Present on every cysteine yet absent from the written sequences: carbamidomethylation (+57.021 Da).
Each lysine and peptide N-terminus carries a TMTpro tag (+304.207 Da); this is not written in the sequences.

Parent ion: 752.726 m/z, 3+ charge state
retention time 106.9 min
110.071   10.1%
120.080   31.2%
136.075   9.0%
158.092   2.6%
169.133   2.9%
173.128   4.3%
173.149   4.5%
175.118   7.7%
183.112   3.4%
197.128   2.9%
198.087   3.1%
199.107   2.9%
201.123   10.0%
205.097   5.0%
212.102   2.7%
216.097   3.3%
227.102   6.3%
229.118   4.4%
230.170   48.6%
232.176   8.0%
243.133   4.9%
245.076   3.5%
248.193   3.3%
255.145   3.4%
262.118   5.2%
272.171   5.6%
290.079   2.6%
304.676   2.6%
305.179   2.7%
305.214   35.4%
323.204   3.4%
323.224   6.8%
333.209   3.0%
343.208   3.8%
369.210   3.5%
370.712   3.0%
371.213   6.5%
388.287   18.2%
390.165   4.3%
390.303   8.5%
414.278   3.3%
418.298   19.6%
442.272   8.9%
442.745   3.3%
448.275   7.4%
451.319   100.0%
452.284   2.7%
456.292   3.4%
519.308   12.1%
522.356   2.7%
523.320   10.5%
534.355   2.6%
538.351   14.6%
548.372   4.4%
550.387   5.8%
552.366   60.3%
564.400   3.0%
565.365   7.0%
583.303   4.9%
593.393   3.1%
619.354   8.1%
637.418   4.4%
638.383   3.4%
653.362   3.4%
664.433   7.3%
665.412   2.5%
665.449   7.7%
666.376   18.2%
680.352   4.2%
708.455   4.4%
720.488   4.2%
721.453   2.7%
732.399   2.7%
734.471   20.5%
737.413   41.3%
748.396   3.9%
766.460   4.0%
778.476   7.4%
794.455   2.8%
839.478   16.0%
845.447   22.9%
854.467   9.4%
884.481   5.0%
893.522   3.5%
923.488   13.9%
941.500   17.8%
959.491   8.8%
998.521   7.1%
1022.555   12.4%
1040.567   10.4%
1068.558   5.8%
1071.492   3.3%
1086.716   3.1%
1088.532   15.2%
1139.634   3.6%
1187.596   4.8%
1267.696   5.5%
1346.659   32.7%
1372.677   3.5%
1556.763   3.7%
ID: DVFAFGGAVENPEYLAPR
Assignment confidence: 99%
Modified residues: only the fixed ones
Backbone bonds with an ion: 16 of 17
Source protein: Receptor tyrosine-protein kinase erbB-2 (Erbb2, P70424)
Measured neutral mass: 2255.156 Da
Stretches of unproven order: D1-V2
Identified fragments: 175.118 [y1 +R] | 272.171 [y2 +P] | 343.208 [y3 +A] | 456.292 [y4 +L] | 619.354 [y5 +Y] | 748.396 [y6 +E] | 845.447 [y7 +P] | 959.491 [y8 +N] | 1088.532 [y9 +E] | 1187.596 [y10 +V] | 1372.677 [y13 +GGA] | 519.308 [b2 +DV] | 666.376 [b3 +F] | 737.413 [b4 +A] | 884.481 [b5 +F] | 941.500 [b6 +G] | 998.521 [b7 +G] | 158.092 [y1-NH3] | 255.145 [y2-NH3] | 923.488 [b6-H2O] | 638.383 [a3] | 262.118 [int FGG] | 390.165 [int PEY] | 120.080 [Imm-F] | 136.075 [Imm-Y] | 305.214 [whole tag]
Probably mixed in: HPSVESVVQCEIDEDVIEVSK, 4+, precursor 752.40. Ions: 451.319 [y1] | 538.351 [y2] | 637.418 [y3] | 766.460 [y4] | 854.467 [b5] | 1040.567 [b7] | 1139.634 [b8] | 1267.696 [b9] | 1556.763 [b11]

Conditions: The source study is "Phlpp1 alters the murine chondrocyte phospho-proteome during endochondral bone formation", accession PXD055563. The biological source of the sample is Mus musculus. Sample details: material: chondrocytes; extract: total protein (unenriched); fraction: 03. Cleaved with trypsin. Instrument used: Orbitrap Fusion Lumos.